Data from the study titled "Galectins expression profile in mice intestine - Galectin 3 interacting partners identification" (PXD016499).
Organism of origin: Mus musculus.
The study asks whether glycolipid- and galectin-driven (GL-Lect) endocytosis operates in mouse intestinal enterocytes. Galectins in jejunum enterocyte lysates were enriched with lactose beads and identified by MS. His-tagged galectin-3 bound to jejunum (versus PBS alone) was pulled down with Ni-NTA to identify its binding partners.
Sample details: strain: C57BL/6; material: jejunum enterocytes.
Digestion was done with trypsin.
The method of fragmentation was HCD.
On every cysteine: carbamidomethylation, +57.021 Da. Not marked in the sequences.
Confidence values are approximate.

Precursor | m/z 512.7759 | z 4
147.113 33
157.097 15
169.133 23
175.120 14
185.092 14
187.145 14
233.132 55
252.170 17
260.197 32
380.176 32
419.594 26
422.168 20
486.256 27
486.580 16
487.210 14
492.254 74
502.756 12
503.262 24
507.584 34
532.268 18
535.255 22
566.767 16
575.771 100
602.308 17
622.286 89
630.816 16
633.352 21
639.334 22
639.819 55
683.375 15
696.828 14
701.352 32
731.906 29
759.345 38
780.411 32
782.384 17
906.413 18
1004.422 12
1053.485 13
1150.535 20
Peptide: SPSSQVPTSVHELRPADIK
Estimated confidence: 0.90
Theoretical neutral mass: 2047.0698 Da
Share of listed intensity explained: 14%
Cleavages seen: 6 of 18
Protein's organism: Mus musculus
Order not fixed by the main ion series: S1-P2, S3-Q5, T8-D17
Fragment assignments: {"147.11": "y1", "157.10": "a2", "185.09": "b2", "260.20": "y2", "487.21": "b5", "683.38": "y12++", "731.91": "y13++"}
Probably co-isolated: M[+15.9949]IKPFFHSLCDK, 3+, precursor 513.59. Ions: y3 422.17, y4 535.26, y5 622.29, y6 759.35, b6 780.41, y7 906.41, y8 1053.49, y9 1150.54